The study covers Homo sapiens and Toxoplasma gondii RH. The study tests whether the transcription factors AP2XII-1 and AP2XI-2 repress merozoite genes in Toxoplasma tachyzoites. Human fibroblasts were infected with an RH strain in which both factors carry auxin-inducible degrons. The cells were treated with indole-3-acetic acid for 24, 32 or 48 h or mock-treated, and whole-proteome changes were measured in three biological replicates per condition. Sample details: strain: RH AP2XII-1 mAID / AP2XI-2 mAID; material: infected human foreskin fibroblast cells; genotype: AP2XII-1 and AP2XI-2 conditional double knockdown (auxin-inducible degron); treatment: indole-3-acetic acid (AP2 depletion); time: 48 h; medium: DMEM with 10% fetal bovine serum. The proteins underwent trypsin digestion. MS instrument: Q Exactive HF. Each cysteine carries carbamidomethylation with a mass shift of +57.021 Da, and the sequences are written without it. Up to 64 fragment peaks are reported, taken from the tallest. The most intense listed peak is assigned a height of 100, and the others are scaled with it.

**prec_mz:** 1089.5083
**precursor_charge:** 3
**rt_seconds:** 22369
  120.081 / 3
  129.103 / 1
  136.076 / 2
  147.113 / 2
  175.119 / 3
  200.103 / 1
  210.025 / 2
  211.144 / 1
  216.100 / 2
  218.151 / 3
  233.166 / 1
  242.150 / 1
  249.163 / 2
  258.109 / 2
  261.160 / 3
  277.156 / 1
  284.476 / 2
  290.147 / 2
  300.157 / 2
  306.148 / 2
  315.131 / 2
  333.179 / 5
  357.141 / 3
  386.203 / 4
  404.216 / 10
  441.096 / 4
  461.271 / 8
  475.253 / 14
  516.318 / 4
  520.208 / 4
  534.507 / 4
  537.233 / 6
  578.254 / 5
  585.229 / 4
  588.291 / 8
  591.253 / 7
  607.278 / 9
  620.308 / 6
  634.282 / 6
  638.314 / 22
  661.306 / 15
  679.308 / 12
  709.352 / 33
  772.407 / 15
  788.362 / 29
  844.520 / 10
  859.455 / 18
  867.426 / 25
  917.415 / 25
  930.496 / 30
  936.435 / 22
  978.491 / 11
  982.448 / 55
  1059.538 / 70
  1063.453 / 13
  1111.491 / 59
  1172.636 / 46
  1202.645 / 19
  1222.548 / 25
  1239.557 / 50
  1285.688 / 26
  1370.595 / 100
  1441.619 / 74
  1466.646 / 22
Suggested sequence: QSSAYAASGLGCLAEVFLAMQEDSAAYAADAK [0.99]
Formula: C140H216N36O50S2
Calculated mass: 3265.4907 Da
Matched intensity: 58%
Bond coverage: 18 of 31
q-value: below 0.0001
Taxon: Toxoplasma gondii
Neutral mass: 3265.503 Da
Order not fixed by the main ion series: Q1-S2, S3-Y5, S8-L10, G11-E15, V16-L18, S24-A25
Peak annotations: immonium F (120.081) | y1-18 (129.103) | immonium Y (136.076) | y1 (147.113) | b2 (216.100) | y2 (218.151) | int FL-28 (233.166) | int QE (258.109) | int FL (261.160) | int AEV (300.157) | int AYA (306.148) | y3 (333.179) | b4-17 (357.141) | y4-18 (386.203) | y4 (404.216) | y5 (475.253) | b5-17 (520.208) | b5 (537.233) | y6-18 (620.308) | y6 (638.314) | b7-18 (661.306) | b7 (679.308) | y7 (709.352) | y9 (867.426) | b10 (936.435) | y10 (982.448) | y11 (1111.491) | y12 (1239.557) | y13 (1370.595) | y14 (1441.619) | b15 (1466.646)